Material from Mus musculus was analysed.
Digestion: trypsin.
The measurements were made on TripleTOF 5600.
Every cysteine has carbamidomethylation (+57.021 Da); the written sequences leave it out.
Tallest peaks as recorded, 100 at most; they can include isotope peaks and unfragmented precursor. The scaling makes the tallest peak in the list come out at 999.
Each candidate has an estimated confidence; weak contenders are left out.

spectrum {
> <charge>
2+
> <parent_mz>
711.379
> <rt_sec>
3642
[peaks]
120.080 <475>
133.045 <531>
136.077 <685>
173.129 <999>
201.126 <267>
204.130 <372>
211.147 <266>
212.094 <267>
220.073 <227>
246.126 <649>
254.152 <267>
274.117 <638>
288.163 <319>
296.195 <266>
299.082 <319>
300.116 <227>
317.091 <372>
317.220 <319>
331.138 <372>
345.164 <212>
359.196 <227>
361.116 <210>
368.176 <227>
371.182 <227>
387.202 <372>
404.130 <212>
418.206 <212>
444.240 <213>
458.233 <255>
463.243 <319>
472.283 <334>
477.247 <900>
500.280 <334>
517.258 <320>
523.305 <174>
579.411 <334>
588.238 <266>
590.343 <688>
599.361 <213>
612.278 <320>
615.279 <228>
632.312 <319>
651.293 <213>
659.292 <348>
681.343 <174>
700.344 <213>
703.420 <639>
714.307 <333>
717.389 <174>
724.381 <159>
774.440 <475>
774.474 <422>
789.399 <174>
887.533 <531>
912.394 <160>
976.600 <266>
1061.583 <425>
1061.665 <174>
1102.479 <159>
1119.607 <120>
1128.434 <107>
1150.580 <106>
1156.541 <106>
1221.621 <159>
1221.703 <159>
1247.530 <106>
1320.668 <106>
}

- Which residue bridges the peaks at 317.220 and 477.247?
  Difference 160.027, in line with cysteine (C) with carbamidomethylation (residue mass 160.031).

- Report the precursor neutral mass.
  Using (m/z − 1.00728) × 2, the mass is 1420.743 Da.

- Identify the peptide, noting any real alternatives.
  1. SICSSLALICIGK, probability 0.99

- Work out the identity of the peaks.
  173.129 is a2; 201.126 is b2; 204.130 is y2; 317.220 is y3; 387.202 is internal LIC; 477.247 is y4; 590.343 is y5; 703.420 is y6; 774.440 is y7; 887.533 is y8; 1061.583 is y10; 1221.621 is y11